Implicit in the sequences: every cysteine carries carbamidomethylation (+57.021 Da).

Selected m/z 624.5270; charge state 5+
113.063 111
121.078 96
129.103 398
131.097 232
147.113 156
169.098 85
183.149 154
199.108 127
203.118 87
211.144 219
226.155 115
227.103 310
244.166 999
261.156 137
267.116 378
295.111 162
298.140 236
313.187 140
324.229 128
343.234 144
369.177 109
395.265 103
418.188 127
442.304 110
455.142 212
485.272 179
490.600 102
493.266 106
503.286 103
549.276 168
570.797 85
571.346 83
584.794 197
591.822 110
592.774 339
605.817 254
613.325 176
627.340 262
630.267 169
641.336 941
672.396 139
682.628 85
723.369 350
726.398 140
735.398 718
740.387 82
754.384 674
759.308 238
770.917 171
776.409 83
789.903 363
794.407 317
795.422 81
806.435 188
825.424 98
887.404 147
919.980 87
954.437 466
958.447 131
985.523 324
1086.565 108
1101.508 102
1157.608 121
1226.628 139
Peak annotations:
* 147.113 = y1 +K
* 244.166 = y2 +P
* 343.234 = y3 +V
* 442.304 = y4 +V
* 571.346 = y5 +E
* 672.396 = y6 +T
* 985.523 = y9 +PSE
* 493.266 = y9(2+)
* 1086.565 = y10 +T
* 1157.608 = y11 +A
* 735.398 = y14(2+) +PSK
* 490.600 = y14(3+)
* 770.917 = y15(2+) +A
* 806.435 = y16(2+) +A
* 613.325 = y18(3+) +PE
* 418.188 = b3 +M(ox)RN
* 630.267 = b5 +PD
* 759.308 = b6 +E
* 887.404 = b7 +K
* 549.276 = b9(2+) +PL
* 605.817 = b10(2+) +I
* 641.336 = b11(2+) +A
* 754.384 = b13(2+) +PE
* 789.903 = b14(2+) +A
* 825.424 = b15(2+) +A
* 129.103 = y1-18
* 226.155 = y2-18
* 570.797 = y11-17(2+)
* 726.398 = y14-18(2+)
* 169.098 = internal AP
* 183.149 = internal PL-28
* 199.108 = internal TP
* 211.144 = internal PL
* 227.103 = internal PE
* 298.140 = internal APE
* 313.187 = internal PSK
* 324.229 = internal PLI
* 369.177 = internal APEA
* 395.265 = internal PLIA
* 485.272 = internal PSKAT
Possible peptides:
1. M(ox)RNPDEKPLIAPEAAPSKATPSETEVVPK (confident)
Modifications: oxidation on M1; Precursor error: -1.0 ppm; Cleavages seen: 19 of 28; Protein match: Proton pump-interactor 1 (PPI1, O23144); Location: 380-408; Precursor neutral mass: 3117.599 Da

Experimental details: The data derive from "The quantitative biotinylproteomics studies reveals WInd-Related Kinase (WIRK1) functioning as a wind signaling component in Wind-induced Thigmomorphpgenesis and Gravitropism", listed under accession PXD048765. Organism: Arabidopsis thaliana. Sample conditions: material: aerial parts; treatment: wind 4 m/s for 5 min; genotype: MKK2-TurboID transgenic. Mass spectrometer used: Orbitrap Fusion Lumos.